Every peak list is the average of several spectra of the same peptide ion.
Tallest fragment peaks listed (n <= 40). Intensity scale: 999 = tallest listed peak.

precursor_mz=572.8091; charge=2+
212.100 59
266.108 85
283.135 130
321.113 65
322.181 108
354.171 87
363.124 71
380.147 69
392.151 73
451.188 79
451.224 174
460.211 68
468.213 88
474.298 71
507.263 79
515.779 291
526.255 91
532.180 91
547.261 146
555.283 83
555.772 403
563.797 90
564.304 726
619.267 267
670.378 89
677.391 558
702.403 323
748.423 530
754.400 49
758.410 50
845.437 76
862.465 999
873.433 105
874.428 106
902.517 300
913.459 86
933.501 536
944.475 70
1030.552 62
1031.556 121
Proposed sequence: NPANALLEFR 0.99
Modified residues: none
Monoisotopic mass: 1143.6037 Da
Matched intensity: 64%
Residues the ladder does not order: F9-R10
Interpreted peaks: 862.465 y7 | 564.304 y4 | 677.391 y5 | 933.501 y8 | 748.423 y6 | 515.779 y9^2 | 451.224 y3 | 283.135 b3 | 322.181 y2 | 563.797 precursor-H2O^2 | 468.213 b5 | 354.171 internal PANA | 266.108 b3-NH3 | 451.188 b5-NH3 | 507.263 y9-NH3^2 | 845.437 y7-NH3 | 380.147 b4-NH3 | 1030.552 y9 | 212.100 b2

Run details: The sample derives from Zea mays. Acquired with CID fragmentation.